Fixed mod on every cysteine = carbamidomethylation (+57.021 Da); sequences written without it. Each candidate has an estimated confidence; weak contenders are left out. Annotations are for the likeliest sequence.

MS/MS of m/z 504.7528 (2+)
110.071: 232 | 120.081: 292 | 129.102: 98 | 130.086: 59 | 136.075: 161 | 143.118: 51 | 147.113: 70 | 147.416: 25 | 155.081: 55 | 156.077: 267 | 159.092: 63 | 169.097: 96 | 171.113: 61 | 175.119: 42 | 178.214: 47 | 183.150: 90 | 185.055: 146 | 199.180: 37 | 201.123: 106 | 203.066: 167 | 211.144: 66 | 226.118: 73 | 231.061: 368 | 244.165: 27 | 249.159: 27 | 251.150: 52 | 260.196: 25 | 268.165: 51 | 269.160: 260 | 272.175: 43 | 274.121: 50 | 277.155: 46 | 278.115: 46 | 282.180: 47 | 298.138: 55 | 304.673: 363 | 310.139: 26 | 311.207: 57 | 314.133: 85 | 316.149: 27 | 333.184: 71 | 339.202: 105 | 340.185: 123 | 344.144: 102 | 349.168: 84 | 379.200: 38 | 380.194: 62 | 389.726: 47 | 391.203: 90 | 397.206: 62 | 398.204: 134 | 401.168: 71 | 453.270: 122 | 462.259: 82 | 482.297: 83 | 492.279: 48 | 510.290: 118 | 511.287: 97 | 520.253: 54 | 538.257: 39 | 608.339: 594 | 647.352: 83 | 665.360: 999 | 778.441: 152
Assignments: 156.08 = y1 | 269.16 = y2 | 398.20 = y3 | 511.29 = y4 | 608.34 = y5 | 304.67 = y5++ | 665.36 = y6 | 333.18 = y6++ | 778.44 = y7 | 389.73 = y7++ | 231.06 = b2 | 344.14 = b3 | 401.17 = b4 | 251.15 = y2-H2O | 380.19 = y3-H2O | 647.35 = y6-H2O | 203.07 = a2 | 316.15 = a3 | 143.12 = LG-CO internal | 155.08 = GP internal | 171.11 = LG internal | 183.15 = PL-CO internal | 211.14 = PL internal | 268.17 = LGP internal | 340.19 = PLE internal | 397.21 = GPLE internal | 453.27 = PLEL internal | 110.07 = Imm-H
Proposed peptide: DDLGPLELH [near certain]
PTMs: none; Error: -1.3 ppm; Share of listed intensity explained: 65%; Backbone bonds with an ion: 7 of 8; Neutral mass: 1007.491 Da

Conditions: The sample: run type: standard; material: synthetic tryptic peptide pool. Mass spectrometer: Orbitrap Fusion ETD. Fragmentation method: HCD. These are synthetic peptides, not a digest.